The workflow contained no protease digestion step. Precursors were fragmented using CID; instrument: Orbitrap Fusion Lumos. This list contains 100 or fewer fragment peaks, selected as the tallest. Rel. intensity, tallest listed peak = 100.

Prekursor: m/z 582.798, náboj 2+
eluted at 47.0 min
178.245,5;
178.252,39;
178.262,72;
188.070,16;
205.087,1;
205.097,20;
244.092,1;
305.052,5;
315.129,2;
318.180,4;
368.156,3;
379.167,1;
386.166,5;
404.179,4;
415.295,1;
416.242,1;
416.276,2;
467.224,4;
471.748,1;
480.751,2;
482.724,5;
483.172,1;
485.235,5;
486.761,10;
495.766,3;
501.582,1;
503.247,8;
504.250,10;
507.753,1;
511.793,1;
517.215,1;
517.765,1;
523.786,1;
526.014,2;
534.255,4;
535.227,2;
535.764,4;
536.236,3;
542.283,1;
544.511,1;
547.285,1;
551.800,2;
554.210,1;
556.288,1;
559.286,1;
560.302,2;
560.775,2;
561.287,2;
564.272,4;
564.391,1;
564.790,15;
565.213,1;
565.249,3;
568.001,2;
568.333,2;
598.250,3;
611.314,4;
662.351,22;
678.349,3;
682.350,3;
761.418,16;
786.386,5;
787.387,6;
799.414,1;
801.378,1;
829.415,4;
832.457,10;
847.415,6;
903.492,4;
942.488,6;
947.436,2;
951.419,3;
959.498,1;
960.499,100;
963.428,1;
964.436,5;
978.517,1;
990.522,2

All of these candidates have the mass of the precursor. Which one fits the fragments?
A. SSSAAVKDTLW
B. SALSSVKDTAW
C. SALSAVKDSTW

Chosen: A (SSSAAVKDTLW). Matched b and y ion counts: 14 for A, 3 for B and 3 for C.

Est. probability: 0.99
Labelled peaks:
205.097  y1+
318.180  y2+
534.255  y4+
662.351  y5+
761.418  y6+
832.457  y7+
903.492  y8+
990.522  y9+
495.766  y9++
404.179  b5+
503.247  b6+
847.415  b9+
960.499  b10+
480.751  b10++
486.761  y9-H2O++
244.092  b3-H2O+
315.129  b4-H2O+
386.166  b5-H2O+
485.235  b6-H2O+
942.488  b10-H2O+
471.748  b10-H2O++